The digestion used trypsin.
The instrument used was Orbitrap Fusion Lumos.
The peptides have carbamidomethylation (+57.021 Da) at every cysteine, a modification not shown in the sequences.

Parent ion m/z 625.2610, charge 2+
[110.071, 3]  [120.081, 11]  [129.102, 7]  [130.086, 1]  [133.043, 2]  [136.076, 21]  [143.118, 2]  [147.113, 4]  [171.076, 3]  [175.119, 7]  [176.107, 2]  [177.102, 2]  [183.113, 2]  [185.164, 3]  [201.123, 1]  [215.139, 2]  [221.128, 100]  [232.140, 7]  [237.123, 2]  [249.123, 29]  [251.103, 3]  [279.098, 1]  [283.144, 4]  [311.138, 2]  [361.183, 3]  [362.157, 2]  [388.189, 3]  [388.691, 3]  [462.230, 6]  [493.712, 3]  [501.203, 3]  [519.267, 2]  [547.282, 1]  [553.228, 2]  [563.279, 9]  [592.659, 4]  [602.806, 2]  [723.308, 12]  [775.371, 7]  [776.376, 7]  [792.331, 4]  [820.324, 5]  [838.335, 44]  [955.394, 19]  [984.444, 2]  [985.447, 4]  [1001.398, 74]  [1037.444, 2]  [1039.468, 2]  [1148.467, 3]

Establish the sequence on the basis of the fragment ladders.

Precursor m/z = 625.2610, charge = 2+, neutral mass = 1248.507 Da.

y ladder, starting at 19.018 for water plus a proton, read from the C-terminus:
y1 175.119: +156.101 = R
y2 232.140: +57.021 = G
y3 361.183: +129.043 = E
y4 462.230: +101.047 = T
y5 563.279: +101.049 = T
y6 723.308: +160.029 = C(+57.02)
y7 838.335: +115.027 = possibly D
y8 1001.398: +163.063 = Y
y9 1148.467: +147.069 = F
Mass difference, last y ion to MH+: 101.05 = T

Sequence with mass gaps: TFY[115.027]CTTEGR.

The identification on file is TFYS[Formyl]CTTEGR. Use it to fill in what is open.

Gap 115.027 -> S[Formyl] (115.027)
Calculated mass 1248.508 Da; observed 1248.507 Da.

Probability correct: 90%
Peak assignments: imm(F) at 120.081, imm(C(cam)) at 133.043, imm(Y) at 136.076, y1 at 175.119, a2 at 221.128, y2 at 232.140, b2 at 249.123, int. YS[Formyl]-CO at 251.103, int. YS[Formyl] at 279.098, int. FY-CO at 283.144, int. FY at 311.138, y3 at 361.183, y6++ at 362.157, y4 at 462.230, y8++ at 501.203, y5 at 563.279, y6 at 723.308, y7-H2O at 820.324, y7 at 838.335, y8 at 1001.398, y9 at 1148.467